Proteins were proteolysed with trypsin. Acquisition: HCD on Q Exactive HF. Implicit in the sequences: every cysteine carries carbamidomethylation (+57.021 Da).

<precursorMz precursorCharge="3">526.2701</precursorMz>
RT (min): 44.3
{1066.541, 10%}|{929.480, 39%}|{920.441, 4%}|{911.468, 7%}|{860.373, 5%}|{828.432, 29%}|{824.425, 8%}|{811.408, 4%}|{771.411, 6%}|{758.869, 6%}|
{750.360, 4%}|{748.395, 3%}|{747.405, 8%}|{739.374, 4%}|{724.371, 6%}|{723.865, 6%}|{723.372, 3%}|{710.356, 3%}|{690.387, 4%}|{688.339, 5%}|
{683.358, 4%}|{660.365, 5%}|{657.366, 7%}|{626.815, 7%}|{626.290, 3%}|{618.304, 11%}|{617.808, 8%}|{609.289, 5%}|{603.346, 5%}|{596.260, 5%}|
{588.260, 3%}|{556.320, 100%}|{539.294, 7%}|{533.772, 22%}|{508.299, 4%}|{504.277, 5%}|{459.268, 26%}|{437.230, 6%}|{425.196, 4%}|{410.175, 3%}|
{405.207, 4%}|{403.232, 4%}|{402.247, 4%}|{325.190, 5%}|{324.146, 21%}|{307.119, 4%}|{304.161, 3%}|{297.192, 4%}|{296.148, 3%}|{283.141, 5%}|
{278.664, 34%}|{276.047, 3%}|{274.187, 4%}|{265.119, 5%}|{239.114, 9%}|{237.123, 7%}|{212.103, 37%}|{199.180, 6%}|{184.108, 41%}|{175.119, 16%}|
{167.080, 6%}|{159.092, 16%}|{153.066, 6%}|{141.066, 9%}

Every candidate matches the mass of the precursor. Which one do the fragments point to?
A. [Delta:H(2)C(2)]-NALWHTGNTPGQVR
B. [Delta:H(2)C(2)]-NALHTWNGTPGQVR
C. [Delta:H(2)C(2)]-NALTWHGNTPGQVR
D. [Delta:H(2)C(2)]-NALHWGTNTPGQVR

Option: A; peptide: [Delta:H(2)C(2)]-NALWHTGNTPGQVR.

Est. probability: 90%
Identified fragments: 141.07 [b1], 159.09 [Imm-W], 175.12 [y1], 184.11 [a2], 212.10 [b2], 239.11 [int. HT], 274.19 [y2], 278.66 [y5^2+], 283.14 [int. PGQ], 296.15 [int. WH-CO], 297.19 [a3], 324.15 [int. WH], 325.19 [b3], 402.25 [y3], 410.18 [int. HTGN], 425.20 [int. WHT], 437.23 [int. LWH], 459.27 [y4], 533.77 [y10^2+], 539.29 [y5-NH3], 556.32 [y5], 617.81 [y11-H2O^2+], 618.30 [y11-NH3^2+], 626.82 [y11^2+], 657.37 [y6], 683.36 [y12^2+], 710.36 [y13-NH3^2+], 771.41 [y7], 811.41 [y8-NH3], 828.43 [y8], 911.47 [y9-H2O], 920.44 [b8], 929.48 [y9], 1066.54 [y10]